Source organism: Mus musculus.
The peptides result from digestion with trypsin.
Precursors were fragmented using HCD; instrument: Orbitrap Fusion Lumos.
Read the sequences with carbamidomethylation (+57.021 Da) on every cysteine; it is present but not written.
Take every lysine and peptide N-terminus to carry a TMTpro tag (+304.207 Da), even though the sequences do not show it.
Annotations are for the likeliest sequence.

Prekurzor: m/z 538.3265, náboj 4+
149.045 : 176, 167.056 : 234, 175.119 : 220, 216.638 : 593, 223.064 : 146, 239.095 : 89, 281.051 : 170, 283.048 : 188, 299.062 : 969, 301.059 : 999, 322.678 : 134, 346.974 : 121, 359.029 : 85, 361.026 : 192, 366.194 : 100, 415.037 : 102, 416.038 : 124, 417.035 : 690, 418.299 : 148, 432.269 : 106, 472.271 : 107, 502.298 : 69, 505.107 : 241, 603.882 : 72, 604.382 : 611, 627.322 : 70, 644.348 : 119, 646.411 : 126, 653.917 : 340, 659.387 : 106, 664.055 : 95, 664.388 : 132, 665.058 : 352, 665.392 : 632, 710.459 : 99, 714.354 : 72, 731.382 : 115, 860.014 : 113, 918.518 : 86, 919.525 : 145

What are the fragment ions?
{"175.119": "y1", "432.269": "y3", "216.638": "y3++", "644.348": "y5", "322.678": "y5++", "731.382": "y6", "366.194": "y6++", "472.271": "y8++", "502.298": "y10+++", "418.299": "b1", "646.411": "b3", "604.382": "b5++", "653.917": "b6++", "710.459": "b7++", "860.014": "b10++", "627.322": "y5-NH3", "714.354": "y6-NH3"}

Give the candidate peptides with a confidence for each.
LIDKEVISPDTRR
Estimated probability: 0.99

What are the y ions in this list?
y1, y3, y5, y6, y8 and y10.

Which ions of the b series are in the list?
b1, b3, b5, b6, b7 and b10.

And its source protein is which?
NADH-cytochrome b5 reductase 3 (Cyb5r3, Q9DCN2), residues 47 to 59.